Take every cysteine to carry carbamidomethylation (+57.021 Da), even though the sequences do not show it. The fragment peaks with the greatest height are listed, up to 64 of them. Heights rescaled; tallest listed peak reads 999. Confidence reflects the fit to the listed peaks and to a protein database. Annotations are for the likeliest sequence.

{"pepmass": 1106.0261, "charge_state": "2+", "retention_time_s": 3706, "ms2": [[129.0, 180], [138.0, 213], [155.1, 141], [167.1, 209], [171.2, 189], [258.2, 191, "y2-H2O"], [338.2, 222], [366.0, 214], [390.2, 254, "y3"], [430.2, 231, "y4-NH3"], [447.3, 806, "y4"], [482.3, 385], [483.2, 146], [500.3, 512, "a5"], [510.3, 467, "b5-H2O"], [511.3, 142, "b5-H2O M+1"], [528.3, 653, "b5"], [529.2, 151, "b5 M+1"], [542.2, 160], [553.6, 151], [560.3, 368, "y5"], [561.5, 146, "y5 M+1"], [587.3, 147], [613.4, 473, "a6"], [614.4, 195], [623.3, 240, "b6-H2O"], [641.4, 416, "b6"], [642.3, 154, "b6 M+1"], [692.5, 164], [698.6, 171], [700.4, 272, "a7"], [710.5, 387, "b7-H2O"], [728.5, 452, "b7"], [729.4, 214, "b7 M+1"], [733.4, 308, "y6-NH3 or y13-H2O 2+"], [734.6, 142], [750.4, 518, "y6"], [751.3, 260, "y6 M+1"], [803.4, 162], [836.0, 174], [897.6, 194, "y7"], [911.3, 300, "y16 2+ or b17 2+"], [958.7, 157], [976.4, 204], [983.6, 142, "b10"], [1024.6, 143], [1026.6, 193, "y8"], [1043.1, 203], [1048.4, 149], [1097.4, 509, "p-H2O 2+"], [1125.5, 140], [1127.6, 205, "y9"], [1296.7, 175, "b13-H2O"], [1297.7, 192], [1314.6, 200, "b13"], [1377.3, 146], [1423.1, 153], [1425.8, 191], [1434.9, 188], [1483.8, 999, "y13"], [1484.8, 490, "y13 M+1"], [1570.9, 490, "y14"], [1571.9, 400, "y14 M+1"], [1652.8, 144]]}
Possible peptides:
1. EGFGHLSPTGTTEFW(+3.99)LGNEK, 90%
Mods: oxidation to kynurenine on W15
Elemental formula: C99H143N25O33
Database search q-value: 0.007
Precursor neutral mass: 2210.038 Da
Residues whose order the peaks leave open: E1-H5, P8-G10, N18-K20

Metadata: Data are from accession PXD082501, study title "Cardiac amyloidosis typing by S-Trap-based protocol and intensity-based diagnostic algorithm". This one is from Homo sapiens. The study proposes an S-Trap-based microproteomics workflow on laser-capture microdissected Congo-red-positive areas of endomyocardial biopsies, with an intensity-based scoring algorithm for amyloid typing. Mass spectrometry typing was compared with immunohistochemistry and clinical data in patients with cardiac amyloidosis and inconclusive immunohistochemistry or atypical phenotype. Conditions of this sample: material: endomyocardial biopsy, amyloid-rich microdissected area; clinical group: cardiac amyloidosis; extract: S-Trap tryptic digest. The enzyme used for digestion was trypsin. These are HCD spectra acquired on Orbitrap Fusion. Expect fragment mass errors of up to 0.5 m/z.